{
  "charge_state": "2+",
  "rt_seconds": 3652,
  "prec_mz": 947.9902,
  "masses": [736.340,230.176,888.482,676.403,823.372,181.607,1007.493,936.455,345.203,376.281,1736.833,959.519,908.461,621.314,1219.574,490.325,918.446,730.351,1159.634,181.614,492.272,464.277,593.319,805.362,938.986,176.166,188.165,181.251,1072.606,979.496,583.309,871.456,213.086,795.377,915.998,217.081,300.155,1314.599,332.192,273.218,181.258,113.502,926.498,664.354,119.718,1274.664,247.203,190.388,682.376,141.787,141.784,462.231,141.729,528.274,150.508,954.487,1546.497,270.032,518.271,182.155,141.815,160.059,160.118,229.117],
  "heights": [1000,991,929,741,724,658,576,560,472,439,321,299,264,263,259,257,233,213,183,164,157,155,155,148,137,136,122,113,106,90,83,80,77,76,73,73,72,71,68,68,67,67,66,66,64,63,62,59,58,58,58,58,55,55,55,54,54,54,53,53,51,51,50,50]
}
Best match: (+229.16)-DFEDSLAPDWNK(+229.16) (confident)
Elemental formula: C80[13C]8H129N17[15N]2O27
Calculated mass: 1893.9514 Da
Precursor mass error: +7.6 ppm
Matched intensity: 65%
Backbone bonds with an ion: 10 of 11
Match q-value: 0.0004
Specificity: one end was not made by the enzyme
Order taken from the database: P8-D9
Marked peaks: PD internal (213.086); b1+ (345.203); y1+ (376.281); a2+ (464.277); y2+ (490.325); b2+ (492.272); a3+ (593.319); b3+ (621.314); y3+ (676.403); b4+ (736.340); a5+ (795.377); b5-H2O+ (805.362); b5+ (823.372); y5-NH3+ (871.456); y5+ (888.482); a6+ (908.461); b6-H2O+ (918.446); b6+ (936.455); prec-H2O++ (938.986); y6+ (959.519); a7+ (979.496); b7+ (1007.493); y7+ (1072.606); y8+ (1159.634); b9+ (1219.574); y9+ (1274.664)

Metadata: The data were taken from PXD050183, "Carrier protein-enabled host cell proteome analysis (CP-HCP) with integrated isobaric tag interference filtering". The sample derives from Escherichia coli. Recorded for this sample: strain: DH5-alpha; material: cell lysate digest; medium: LB broth. For digestion, trypsin was used. These are HCD spectra acquired on Orbitrap Fusion.